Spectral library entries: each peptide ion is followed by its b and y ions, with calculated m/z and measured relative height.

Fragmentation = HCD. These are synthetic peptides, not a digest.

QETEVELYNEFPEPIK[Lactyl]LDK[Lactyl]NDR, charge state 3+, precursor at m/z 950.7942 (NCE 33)
175.119:29(y1)  258.108:13(b2)
290.146:4(y2)  359.156:3(b3)
404.189:6(y3)  488.199:9(b4)
516.770:7(y7^2)  573.312:3(y8^2)
587.267:13(b5)  604.305:34(y4)
621.838:42(y9^2)  716.310:18(b6)
719.332:36(y5)  734.886:7(y11^2)
808.420:7(y12^2)  829.394:19(b7)
832.416:42(y6)  992.457:8(b8)
1032.532:47(y7)  1106.500:6(b9)
1145.616:12(y8)  1235.543:5(b10)
1242.669:97(y9)  1371.711:11(y10)
1468.764:100(y11)  1615.833:6(y12)

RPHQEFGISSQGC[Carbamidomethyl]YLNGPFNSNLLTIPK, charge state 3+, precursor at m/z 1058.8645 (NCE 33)
147.113:39(y1)  244.166:100(y2)
254.161:76(b2)  483.251:24(b8^2)
648.321:18(b5)  662.823:23(b12^2)
965.495:51(b8)  1414.769:27(y13)

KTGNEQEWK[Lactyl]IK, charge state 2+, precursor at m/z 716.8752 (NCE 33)
147.113:100(y1)  230.150:11(b2)
260.197:57(y2)  287.171:6(b3)
460.313:20(y3)  646.392:23(y4)
775.435:10(y5)  787.358:13(b7)
903.493:13(y6)  973.437:19(b8)
1032.536:11(y7)  1146.579:7(y8)
1173.553:18(b9)  1203.600:30(y9)
1286.638:9(b10)  1304.648:18(y10)

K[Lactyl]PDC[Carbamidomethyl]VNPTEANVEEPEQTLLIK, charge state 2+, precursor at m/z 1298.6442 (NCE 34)
147.113:94(y1)  260.197:100(y2)
298.176:13(b2)  373.281:62(y3)
413.203:29(b3)

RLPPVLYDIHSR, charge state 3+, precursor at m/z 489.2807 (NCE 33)
175.119:42(y1)  184.126:39(b3^2)
200.109:5(y3^2)  232.653:8(b4^2)
256.651:11(y4^2)  262.151:15(y2)
270.192:58(b2)  367.245:17(b3)
395.696:10(y6^2)  399.210:23(y3)
512.294:44(y4)  563.366:100(b5)
627.321:52(y5)  676.450:29(b6)
790.384:52(y6)  903.468:28(y7)
954.541:18(b8)  1002.537:4(y8)

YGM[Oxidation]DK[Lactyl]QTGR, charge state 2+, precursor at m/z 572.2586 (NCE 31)
175.119:24(y1)  221.092:33(b2)
232.140:48(y2)  331.185:4(y5^2)
333.188:56(y3)  368.127:19(b3)
388.698:1(y6^2)  461.247:58(y4)
462.216:37(y7^2)  483.154:13(b4)
485.203:1(b8^2)  490.727:15(y8^2)
661.363:54(y5)  683.271:6(b5)
776.390:100(y6)  811.329:2(b6)
912.377:2(b7)  923.425:17(y7)
980.447:40(y8)

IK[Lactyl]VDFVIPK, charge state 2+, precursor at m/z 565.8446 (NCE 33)
147.113:13(y1)  244.166:100(y2)
314.207:33(b2)  357.250:12(y3)
413.276:9(b3)  456.318:2(y4)
509.303:4(y8^2)  528.303:6(b4)
603.386:6(y5)  675.371:15(b5)
718.413:13(y6)  774.440:12(b6)
817.482:31(y7)  887.524:1(b7)
984.576:1(b8)  1017.598:14(y8)

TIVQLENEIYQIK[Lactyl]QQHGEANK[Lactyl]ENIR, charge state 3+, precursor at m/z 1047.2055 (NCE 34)
175.119:48(y1)  215.139:100(b2)
288.203:12(y2)  314.207:53(b3)
402.246:20(y3)  442.266:33(b4)
531.289:10(y4)  555.350:10(b5)
845.448:9(y6)  848.424:27(y13^2)
904.966:16(y14^2)  916.485:14(y7)
1045.527:11(y8)  1050.527:43(y16^2)
1102.549:58(y9)  1107.069:16(y17^2)
1112.566:10(b18^2)  1171.590:13(y18^2)
1205.106:29(b20^2)  1228.612:19(y19^2)
1239.608:56(y10)  1293.133:9(y20^2)
1349.675:25(y21^2)  1367.666:25(y11)
1495.725:31(y12)  1695.841:29(y13)

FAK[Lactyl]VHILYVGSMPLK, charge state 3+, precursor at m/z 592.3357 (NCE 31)
147.113:39(y1)  219.113:18(b2)
328.182:20(b5^2)  357.250:51(y3)
384.724:13(b6^2)  419.229:21(b3)
441.266:4(b7^2)  447.741:7(y8^2)
488.290:1(y4)  504.283:1(y9^2)
522.797:7(b8^2)  575.322:53(y5)
629.355:5(y11^2)  632.344:45(y6)
644.358:2(b11^2)  655.356:25(b5)
731.412:19(y7)  758.405:7(b13^2)
768.440:17(b6)  778.947:18(y13^2)
814.466:23(y14^2)  814.947:5(b14^2)
881.524:9(b7)  894.475:100(y8)
1007.559:15(y9)  1044.588:5(b8)
1120.643:5(y10)  1257.702:5(y11)
1418.750:1(b12)

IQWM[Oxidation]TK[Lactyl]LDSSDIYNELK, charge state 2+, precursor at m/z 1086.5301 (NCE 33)
147.113:39(y1)  242.150:100(b2)
260.197:32(y2)  428.229:42(b3)
503.282:50(y4)  666.346:54(y5)
779.430:32(y6)  876.428:16(b6)
894.457:32(y7)  981.489:32(y8)
1068.521:66(y9)  1183.548:96(y10)
1296.632:85(y11)  1496.748:51(y12)
1597.796:67(y13)

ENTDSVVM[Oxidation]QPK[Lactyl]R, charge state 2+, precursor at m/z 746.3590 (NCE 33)
175.119:73(y1)  244.093:28(b2)
345.140:6(b3)  375.235:11(y2)
472.288:84(y3)  600.346:42(y4)
646.268:3(b6)  846.450:100(y6)
892.372:11(b8)  945.519:29(y7)
1032.551:32(y8)  1147.578:23(y9)
1248.625:17(y10)

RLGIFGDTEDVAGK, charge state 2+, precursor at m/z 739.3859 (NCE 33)
147.113:8(y1)  204.134:9(y2)
275.171:9(y3)  374.240:2(y4)
440.298:2(b4)  489.267:4(y5)
552.770:2(b10^2)  587.366:2(b5)
759.415:5(b7)  860.462:8(b8)
989.505:100(b9)  1104.532:19(b10)
1203.600:5(b11)  1274.638:5(b12)
1331.659:3(b13)

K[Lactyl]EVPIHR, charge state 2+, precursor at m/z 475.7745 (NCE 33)
175.119:25(y1)  261.661:7(y4^2)
311.195:1(y5^2)  312.178:9(y2)
330.166:43(b2)  425.262:5(y3)
429.234:19(b3)  522.315:100(y4)
526.287:1(b4)  621.383:48(y5)
750.426:24(y6)  776.430:1(b6)

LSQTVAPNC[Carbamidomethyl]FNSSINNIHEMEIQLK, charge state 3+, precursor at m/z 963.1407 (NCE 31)
147.113:51(y1)  201.123:31(b2)
260.197:33(y2)  329.182:21(b3)
381.215:4(y6^2)  388.255:36(y3)
430.230:39(b4)  501.340:17(y4)
514.266:15(y8^2)  529.298:29(b5)
630.382:6(y5)  741.393:10(y12^2)
761.423:15(y6)  890.465:14(y7)
958.980:3(y16^2)  971.461:2(b9)
1027.524:33(y8)  1038.996:6(y17^2)
1096.017:4(y18^2)  1140.608:3(y9)
1144.544:100(y19^2)  1180.062:65(y20^2)
1232.573:1(b11)  1254.651:3(y10)
1368.694:20(y11)  1387.665:4(y24^2)
1481.778:6(y12)  1568.810:10(y13)
1769.885:8(y15)